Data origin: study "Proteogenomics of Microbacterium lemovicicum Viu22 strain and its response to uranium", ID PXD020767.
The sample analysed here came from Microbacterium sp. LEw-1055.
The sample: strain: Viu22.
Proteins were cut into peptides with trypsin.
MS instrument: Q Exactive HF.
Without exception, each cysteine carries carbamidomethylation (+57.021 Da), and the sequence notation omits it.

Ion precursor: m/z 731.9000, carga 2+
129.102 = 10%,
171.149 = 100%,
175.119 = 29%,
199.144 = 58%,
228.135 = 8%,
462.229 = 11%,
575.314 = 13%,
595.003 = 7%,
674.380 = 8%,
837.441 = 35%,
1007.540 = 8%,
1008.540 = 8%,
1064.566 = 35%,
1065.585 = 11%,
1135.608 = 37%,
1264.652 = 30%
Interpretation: VVEAGGLYVLGTER
Certainty: 99%
Formula: C65H107N17O21; Precursor mass error: +1.8 ppm; Matched intensity: 93%; Bond coverage: 9 of 13; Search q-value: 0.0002; Protein match: Protein translocase subunit SecA (secA, A0A147F6V5); Precursor neutral mass: 1461.785 Da; Residues whose order the peaks leave open: G6-L7, G11-E13
Annotated peaks: 175.119 y1 +R, 462.229 y4 +GTE, 575.314 y5 +L, 674.380 y6 +V, 837.441 y7 +Y, 1007.540 y9 +GL, 1064.566 y10 +G, 1135.608 y11 +A, 1264.652 y12 +E, 199.144 b2 +VV, 171.149 a2, 228.135 internal GGL, 1008.540 y9 isotope